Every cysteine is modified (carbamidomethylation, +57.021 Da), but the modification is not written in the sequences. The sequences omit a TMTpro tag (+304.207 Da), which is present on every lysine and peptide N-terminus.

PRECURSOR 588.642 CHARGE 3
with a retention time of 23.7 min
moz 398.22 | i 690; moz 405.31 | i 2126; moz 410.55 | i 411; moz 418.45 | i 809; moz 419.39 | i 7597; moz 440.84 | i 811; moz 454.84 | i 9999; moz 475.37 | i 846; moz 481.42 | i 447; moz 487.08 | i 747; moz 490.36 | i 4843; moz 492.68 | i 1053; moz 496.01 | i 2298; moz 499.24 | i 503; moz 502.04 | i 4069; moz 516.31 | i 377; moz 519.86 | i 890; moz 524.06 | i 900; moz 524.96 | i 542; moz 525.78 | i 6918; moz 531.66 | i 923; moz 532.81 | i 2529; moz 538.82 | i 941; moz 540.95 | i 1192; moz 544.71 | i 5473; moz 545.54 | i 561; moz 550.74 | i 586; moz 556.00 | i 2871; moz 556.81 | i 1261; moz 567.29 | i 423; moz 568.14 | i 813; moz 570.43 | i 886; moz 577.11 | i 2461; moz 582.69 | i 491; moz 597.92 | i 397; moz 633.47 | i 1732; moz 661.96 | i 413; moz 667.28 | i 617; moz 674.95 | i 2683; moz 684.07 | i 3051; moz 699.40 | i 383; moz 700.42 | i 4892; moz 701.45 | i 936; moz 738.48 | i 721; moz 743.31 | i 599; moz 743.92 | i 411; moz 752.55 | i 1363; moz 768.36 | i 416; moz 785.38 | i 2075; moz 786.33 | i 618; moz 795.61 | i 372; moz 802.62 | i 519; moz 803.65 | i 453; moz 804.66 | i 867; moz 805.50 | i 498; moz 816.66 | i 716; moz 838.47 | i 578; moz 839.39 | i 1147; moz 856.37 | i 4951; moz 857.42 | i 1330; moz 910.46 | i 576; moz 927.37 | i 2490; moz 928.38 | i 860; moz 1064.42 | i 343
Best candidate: IGPQHAATNATHAGN, 99%
Monoisotopic mass: 1762.9035 Da; Intensity explained: 71%; Backbone bonds with an ion: 12 of 14; Source protein: Ras-related protein Rab-2A (RAB2A, P61019); Position in protein: 187-201; Taxon: Homo sapiens; Neutral mass: 1762.904 Da; Specificity: one end was not made by the enzyme; Residues the ladder does not order: I1-G2, P3-Q4
Marked peaks: 398.22 (y4), 419.39 (b5++), 454.84 (b6++), 475.37 (b2), 490.36 (b7++), 499.24 (y5), 502.04 (b12+++), 525.78 (b13+++), 532.81 (y11++), 540.95 (b8++), 544.71 (b14+++), 597.92 (b9++), 633.47 (b10++), 667.28 (y7-NH3), 674.95 (b11-H2O++), 684.07 (b11++), 700.42 (b4), 701.45 (b4 M+1), 752.55 (b12++), 768.36 (y8-NH3), 785.38 (y8), 786.33 (y8 M+1), 816.66 (b14++), 839.39 (y9-NH3), 856.37 (y9), 857.42 (y9 M+1), 927.37 (y10), 928.38 (y10 M+1), 1064.42 (y11)

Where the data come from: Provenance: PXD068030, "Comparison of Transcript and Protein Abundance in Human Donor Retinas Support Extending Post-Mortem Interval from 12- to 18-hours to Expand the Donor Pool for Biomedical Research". Sample origin: Homo sapiens. The sample: material: retina (macular punch inferior to fovea); mixed in multiplex: post-mortem interval 12 h and 18 h, 7 donors; fraction: high pH fraction 21% acetonitrile. Proteolysis: trypsin. Acquired on Orbitrap Eclipse with CID. Fragment tolerance: 0.5 m/z.